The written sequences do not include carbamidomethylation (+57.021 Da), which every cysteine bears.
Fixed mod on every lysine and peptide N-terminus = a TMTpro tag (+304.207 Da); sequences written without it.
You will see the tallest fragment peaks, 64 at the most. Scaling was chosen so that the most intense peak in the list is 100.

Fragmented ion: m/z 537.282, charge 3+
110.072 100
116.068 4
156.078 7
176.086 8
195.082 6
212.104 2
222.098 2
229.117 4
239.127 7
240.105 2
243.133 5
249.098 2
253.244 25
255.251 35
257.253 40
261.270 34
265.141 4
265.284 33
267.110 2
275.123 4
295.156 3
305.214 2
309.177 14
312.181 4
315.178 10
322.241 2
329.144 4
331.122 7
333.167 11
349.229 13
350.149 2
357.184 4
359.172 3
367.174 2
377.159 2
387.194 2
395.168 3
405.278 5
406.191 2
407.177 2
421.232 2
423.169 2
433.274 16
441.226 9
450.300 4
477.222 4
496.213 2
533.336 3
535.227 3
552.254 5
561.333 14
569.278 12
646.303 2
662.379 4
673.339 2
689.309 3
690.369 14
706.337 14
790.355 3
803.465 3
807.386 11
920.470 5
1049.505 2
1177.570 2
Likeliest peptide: QQELTHQEHR, probability 99%
Elemental formula: C61[13C]7H109N21[15N]2O22; Monoisotopic mass: 1608.8293 Da; Share of listed intensity explained: 45%; Bond coverage: 8 of 9; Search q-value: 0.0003
Peaks accounted for:
110.072 100 immonium H
116.068 4 ?
156.078 7 ?
176.086 8 ?
195.082 6 ?
212.104 2 ?
222.098 2 ?
229.117 4 ?
239.127 7 ?
240.105 2 ?
243.133 5 internal EL
249.098 2 internal EH-H2O
253.244 25 ?
255.251 35 ?
257.253 40 ?
261.270 34 ?
265.141 4 ?
265.284 33 ?
267.110 2 internal EH
275.123 4 ?
295.156 3 y2-NH3
305.214 2 cleaved tag
309.177 14 ?
312.181 4 y2
315.178 10 ?
322.241 2 ?
329.144 4 ?
331.122 7 ?
333.167 11 ?
349.229 13 ?
350.149 2 ?
357.184 4 ?
359.172 3 ?
367.174 2 internal THQ
377.159 2 internal HQE-H2O
387.194 2 ?
395.168 3 internal HQE
405.278 5 a1
406.191 2 ?
407.177 2 ?
421.232 2 ?
423.169 2 ?
433.274 16 b1
441.226 9 y3
450.300 4 ?
477.222 4 ?
496.213 2 internal THQE
533.336 3 a2
535.227 3 ?
552.254 5 y4-NH3
561.333 14 b2
569.278 12 y4
646.303 2 ?
662.379 4 a3
673.339 2 b3-NH3
689.309 3 y5-NH3
690.369 14 b3
706.337 14 y5
790.355 3 y6-NH3
803.465 3 b4
807.386 11 y6
920.470 5 y7
1049.505 2 y8
1177.570 2 y9

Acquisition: Sampled organism(s): Cricetulus griseus. Conditions of this sample: run type: fraction series; strain: CHO-K1 GS; material: cells; extract: tryptic peptides, high pH reversed-phase fraction; fraction: fraction 1. Peptides were produced with trypsin as the protease. Source instrument: timsTOF Pro.